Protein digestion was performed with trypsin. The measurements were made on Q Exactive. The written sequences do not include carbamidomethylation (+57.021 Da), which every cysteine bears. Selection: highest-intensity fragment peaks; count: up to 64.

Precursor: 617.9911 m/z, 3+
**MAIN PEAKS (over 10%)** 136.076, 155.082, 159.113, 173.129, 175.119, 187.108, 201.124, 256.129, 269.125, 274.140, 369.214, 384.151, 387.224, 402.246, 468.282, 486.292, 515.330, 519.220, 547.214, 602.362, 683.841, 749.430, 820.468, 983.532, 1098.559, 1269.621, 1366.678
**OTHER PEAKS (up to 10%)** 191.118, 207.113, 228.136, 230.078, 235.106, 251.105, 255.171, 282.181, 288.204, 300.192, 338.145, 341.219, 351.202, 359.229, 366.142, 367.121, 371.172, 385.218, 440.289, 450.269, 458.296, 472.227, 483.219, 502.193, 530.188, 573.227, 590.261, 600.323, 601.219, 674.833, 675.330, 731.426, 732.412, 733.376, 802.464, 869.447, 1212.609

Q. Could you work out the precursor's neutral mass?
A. A neutral mass of 1850.951 Da follows from (m/z − 1.00728) × 3.

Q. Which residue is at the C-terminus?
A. R, that is, arginine.

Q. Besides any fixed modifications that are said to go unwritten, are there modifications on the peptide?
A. No, nothing to report.

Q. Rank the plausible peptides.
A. SVSLVPGNDYAFSINLR
Estimated confidence: 99%

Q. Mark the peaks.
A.
749.430: y6+
820.468: y7+
384.151: internal PGND
602.362: y5+
159.113: a2+
369.214: b4-H2O+
136.076: immonium Y
683.841: y12++
256.129: b3-H2O+
187.108: b2+
201.124: internal SL
983.532: y8+
515.330: y4+
274.140: b3+
387.224: b4+
269.125: internal PGN
402.246: y3+
173.129: internal SL-CO
1269.621: y11+
1366.678: y12+
175.119: y1+
155.082: internal PG
468.282: b5-H2O+
1098.559: y9+
486.292: b5+
547.214: internal PGNDY
341.219: internal INL
675.330: y12-NH3++
288.204: y2+
458.296: a5+
359.229: a4+
300.192: internal VSL
1212.609: y10+
733.376: y13++
385.218: y3-NH3+
674.833: y12-H2O++
207.113: internal YA-CO
282.181: internal VSL-H2O
235.106: internal YA
731.426: y6-H2O+
228.136: internal IN
802.464: y7-H2O+
230.078: internal ND

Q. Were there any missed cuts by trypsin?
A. There are none.

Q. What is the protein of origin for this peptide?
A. Methane monooxygenase/ammonia monooxygenase subunit B (EHO51_01985, A0A3G8M1P8, Methylocystis rosea), residues 109 to 125; the same sequence is also encoded elsewhere (other genes: 1).

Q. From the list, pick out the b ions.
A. b2, b3, b4 and b5.